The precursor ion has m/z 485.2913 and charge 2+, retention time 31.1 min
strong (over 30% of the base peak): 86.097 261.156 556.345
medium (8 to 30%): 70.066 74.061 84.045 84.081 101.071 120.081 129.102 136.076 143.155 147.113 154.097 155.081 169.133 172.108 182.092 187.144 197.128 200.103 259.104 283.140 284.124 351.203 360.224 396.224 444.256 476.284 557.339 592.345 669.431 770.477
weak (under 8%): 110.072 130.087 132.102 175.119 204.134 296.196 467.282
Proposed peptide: QATLPVVGGK - confident, 99%
Mods: none; Chemical formula: C43H76N12O13; Monoisotopic mass: 968.5655 Da; Intensity explained: 76%; Backbone bonds with an ion: 7 of 9; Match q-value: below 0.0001; Observed mass: 968.568 Da; Residues the ladder does not order: Q1-A2, P5-V6
Explained peaks:
70.066  imm(P)
74.061  imm(T)
84.045  imm(Q-NH3)
84.081  imm(K-NH3)
86.097  imm(L/I)
101.071  a1
129.102  y1-H2O
130.087  y1-NH3
147.113  y1
169.133  int(PV-CO)
172.108  a2
182.092  b2-H2O
197.128  int(PV)
200.103  b2
204.134  y2
261.156  y3
283.140  b3-H2O
284.124  b3-NH3
296.196  int(PVV)
360.224  y4
396.224  b4-H2O
476.284  p-H2O(2+)
556.345  y6
592.345  b6-H2O
669.431  y7
770.477  y8

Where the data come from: Source organism: Sordaria macrospora. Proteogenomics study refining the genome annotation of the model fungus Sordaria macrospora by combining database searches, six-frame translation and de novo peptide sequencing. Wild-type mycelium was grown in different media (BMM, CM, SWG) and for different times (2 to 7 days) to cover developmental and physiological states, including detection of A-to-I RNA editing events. Conditions of this sample: strain: R19027 (wild type); genotype: wild type; genome: PRJNA391581; material: mycelium; time: 7 days; medium: BMM liquid medium; method: trypsin digestion, pH 8. Enzyme used for proteolysis: trypsin.